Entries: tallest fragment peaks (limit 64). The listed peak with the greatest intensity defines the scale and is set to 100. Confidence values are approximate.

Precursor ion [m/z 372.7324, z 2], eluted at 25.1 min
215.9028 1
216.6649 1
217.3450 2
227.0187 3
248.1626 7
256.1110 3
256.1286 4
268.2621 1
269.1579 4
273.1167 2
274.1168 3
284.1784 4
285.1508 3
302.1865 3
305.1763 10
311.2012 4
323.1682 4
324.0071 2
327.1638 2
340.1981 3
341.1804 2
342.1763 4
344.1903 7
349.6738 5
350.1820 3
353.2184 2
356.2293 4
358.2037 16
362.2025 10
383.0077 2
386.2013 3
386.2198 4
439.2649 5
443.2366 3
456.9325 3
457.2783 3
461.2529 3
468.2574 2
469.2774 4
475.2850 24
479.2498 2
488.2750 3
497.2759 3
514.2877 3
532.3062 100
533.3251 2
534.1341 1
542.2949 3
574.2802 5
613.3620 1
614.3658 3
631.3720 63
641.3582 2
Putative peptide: LVQVGTK
Confidence in the match: moderate
Labelled peaks:
mz,ion
248.1626,y_2
305.1763,y_3
386.2013,internal-QVGT
532.3062,y_5
613.3620,y_6-H2O
631.3720,y_6

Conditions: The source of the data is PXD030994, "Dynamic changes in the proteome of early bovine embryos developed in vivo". The sample under study is from Bos taurus. Enzyme used for proteolysis: trypsin. The instrument was timsTOF Pro.